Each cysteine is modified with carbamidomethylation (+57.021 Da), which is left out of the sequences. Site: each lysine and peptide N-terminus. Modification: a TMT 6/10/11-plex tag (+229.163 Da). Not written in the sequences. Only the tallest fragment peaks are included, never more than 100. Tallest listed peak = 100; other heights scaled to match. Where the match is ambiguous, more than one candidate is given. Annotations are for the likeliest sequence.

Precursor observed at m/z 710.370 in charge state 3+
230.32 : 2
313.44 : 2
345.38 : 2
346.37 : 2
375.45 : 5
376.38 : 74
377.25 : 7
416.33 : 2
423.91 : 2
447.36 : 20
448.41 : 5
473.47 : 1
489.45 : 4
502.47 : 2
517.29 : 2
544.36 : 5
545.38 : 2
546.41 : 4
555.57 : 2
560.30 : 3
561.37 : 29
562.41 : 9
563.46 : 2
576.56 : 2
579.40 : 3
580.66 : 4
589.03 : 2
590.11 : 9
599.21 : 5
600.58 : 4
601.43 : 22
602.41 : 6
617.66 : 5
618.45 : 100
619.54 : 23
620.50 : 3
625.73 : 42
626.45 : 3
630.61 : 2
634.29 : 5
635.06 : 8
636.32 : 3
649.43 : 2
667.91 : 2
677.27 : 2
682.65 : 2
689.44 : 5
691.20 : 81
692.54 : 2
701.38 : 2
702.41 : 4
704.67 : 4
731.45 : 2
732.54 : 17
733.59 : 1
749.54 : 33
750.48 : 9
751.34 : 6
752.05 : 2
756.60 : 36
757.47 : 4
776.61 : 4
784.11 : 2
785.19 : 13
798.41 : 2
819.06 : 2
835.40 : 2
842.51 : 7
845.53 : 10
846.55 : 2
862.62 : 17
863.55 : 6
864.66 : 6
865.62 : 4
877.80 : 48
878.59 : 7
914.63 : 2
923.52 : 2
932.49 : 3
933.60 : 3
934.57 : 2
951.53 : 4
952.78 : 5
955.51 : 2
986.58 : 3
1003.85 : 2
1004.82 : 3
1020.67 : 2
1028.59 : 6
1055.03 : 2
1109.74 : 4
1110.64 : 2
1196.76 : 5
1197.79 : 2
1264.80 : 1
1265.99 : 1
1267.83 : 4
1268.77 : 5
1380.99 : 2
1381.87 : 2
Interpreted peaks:
mz,ion
376.38,y1 +K
447.36,y2 +A
561.37,y3 +N
618.45,y4 +G
749.54,y5 +M
862.62,y6 +I
1020.67,y8 +SA
345.38,b1 +D
579.40,b3 +SF
636.32,b4 +G
951.53,b7 +DLS
1109.74,b9 +SA
1196.76,b10 +S
1267.83,b11 +A
691.20,b12++ +I
756.60,b13++ +M
785.19,b14++ +G
877.80,b16++ +NA
544.36,y3-NH3
601.43,y4-NH3
732.54,y5-NH3
845.53,y6-NH3
625.73,b11-H2O++
590.11,y10++ or b10-H2O++
377.25,y1 M+1
448.41,y2 M+1
545.38,y3-NH3 M+1
562.41,y3 M+1
602.41,y4-NH3 M+1
619.54,y4 M+1
733.59,y5-NH3 M+1
750.48,y5 M+1
863.55,y6 M+1
1110.64,b9 M+1
1197.79,b10 M+1
Top hit: DSFGDLSSASAIMGNAK (confidence 99%)
Modified residues: only the fixed ones; Molecular formula: C85[13C]8H151N21[15N]2O31S; Calculated monoisotopic mass: 2128.0876 Da; Intensity explained: 76%; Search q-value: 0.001; Stretches of unproven order: S2-F3, D5-S7, S8-A9

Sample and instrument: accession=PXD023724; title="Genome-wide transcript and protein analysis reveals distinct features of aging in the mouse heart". The sample was prepared from Mus musculus. The digestion used trypsin. The instrument was Orbitrap Fusion, and the fragmentation method was CID. Fragment masses are of low resolution, good to about 0.5 m/z.